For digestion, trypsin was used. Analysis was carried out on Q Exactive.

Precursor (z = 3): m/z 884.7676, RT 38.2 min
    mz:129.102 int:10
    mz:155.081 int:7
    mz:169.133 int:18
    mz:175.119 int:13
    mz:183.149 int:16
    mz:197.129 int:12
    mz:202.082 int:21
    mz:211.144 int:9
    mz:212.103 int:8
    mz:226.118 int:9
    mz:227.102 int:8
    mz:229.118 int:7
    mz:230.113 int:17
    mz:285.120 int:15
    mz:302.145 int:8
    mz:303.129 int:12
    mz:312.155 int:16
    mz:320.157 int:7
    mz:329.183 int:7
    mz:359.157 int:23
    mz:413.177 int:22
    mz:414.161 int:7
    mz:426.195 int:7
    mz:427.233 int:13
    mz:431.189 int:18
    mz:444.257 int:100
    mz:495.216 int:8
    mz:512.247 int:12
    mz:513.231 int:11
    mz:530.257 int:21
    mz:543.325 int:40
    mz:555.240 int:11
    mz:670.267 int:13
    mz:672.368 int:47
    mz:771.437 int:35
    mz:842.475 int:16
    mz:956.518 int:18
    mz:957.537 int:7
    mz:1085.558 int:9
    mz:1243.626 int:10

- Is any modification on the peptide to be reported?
  No, none to report.

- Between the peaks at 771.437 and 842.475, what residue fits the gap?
  The gap is 71.038, which matches alanine (A), residue mass 71.037.

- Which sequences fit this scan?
  SNTQVPIPVDNEDGTENAVEVPATR
P(correct): 99%

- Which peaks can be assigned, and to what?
  175.119 y1; 444.257 y4; 543.325 y5; 672.368 y6; 771.437 y7; 842.475 y8; 956.518 y9; 1085.558 y10; 1243.626 y12; 202.082 b2; 303.129 b3; 431.189 b4; 530.257 b5; 427.233 y4-NH3; 285.120 b3-H2O; 413.177 b4-H2O; 414.161 b4-NH3; 512.247 b5-H2O; 513.231 b5-NH3; 169.133 VP-CO internal; 183.149 PI-CO internal; 197.129 VP internal; 211.144 PI internal; 212.103 TQ-H2O internal; 229.118 VE internal; 230.113 TQ internal; 312.155 PVD internal; 329.183 TQV internal; 555.240 PVDNE internal; 670.267 PVDNED internal